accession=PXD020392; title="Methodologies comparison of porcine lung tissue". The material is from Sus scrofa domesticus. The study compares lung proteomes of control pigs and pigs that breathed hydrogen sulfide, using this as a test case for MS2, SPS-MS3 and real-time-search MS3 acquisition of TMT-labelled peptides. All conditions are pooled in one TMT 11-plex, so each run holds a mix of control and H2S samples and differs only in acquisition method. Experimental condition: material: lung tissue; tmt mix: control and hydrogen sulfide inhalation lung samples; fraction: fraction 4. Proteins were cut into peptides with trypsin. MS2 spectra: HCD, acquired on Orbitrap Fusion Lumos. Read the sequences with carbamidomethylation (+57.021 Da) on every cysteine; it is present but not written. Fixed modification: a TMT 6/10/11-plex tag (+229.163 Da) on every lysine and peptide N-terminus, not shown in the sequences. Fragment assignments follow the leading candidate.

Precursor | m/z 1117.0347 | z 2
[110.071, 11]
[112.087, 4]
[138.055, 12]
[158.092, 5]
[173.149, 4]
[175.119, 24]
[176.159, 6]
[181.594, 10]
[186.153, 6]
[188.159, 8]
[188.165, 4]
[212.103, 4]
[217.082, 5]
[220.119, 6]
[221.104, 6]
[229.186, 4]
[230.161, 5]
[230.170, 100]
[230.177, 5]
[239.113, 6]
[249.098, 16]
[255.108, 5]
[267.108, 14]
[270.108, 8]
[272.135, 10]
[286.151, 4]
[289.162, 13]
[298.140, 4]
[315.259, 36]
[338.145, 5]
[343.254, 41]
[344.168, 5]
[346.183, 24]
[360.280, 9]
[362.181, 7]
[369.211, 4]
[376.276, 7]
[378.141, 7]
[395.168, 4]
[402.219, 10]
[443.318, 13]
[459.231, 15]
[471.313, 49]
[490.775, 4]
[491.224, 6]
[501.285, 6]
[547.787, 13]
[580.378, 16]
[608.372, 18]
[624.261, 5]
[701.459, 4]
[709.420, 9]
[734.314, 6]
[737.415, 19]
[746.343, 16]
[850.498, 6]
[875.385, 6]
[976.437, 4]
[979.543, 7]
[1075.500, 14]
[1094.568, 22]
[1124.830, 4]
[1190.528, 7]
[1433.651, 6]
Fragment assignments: 110.07 imm. H | 112.09 imm. R-NH3 | 158.09 y_1-NH3 | 175.12 y_1 | 230.17 tag ion | 272.14 y_2-NH3 | 289.16 y_2 | 315.26 a_1 | 343.25 b_1 | 395.17 int. QHE | 443.32 a_2 | 459.23 y_4-CH4SO | 471.31 b_2 | 580.38 a_3 | 608.37 b_3 | 709.42 a_4 | 737.42 b_4 | 746.34 y_7-CH4SO | 850.50 b_5 | 875.39 y_8-CH4SO | 976.44 y_9-CH4SO | 979.54 b_6 | 1075.50 y_10-CH4SO | 1094.57 b_7 | 1190.53 y_11-CH4SO
Possible peptides:
1) LQHELEDVTEASESM[+15.9949]NR: 99%
Modifications: oxidation on M15
Elemental formula: C88[13C]4H150N25[15N]O36S
Calculated mass: 2232.0531 Da
Precursor error: +0.8 ppm
Order not shown by the fragments: V8-M15